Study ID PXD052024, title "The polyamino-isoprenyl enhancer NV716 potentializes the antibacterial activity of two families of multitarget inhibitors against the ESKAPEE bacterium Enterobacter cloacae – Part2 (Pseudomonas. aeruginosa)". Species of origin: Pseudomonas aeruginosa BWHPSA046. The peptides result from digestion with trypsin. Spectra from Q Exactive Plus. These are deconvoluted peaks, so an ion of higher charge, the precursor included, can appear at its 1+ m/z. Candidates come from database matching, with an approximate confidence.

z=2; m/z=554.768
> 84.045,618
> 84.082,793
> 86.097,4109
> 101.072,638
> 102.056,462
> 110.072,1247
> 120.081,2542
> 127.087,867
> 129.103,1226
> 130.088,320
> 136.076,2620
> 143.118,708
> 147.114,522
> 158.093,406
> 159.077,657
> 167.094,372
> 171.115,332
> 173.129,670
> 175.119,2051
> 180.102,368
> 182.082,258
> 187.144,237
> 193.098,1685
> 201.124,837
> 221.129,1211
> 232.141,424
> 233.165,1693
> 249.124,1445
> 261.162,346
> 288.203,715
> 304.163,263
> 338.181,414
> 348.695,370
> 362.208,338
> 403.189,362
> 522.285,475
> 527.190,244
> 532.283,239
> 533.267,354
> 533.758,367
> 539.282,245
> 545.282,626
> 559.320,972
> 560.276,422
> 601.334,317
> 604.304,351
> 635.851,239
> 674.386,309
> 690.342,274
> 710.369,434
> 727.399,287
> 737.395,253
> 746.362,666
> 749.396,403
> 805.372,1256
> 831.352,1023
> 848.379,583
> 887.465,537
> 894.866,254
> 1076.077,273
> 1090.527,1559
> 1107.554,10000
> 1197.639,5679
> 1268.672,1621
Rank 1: unassigned
Neutral mass: 1107.521 Da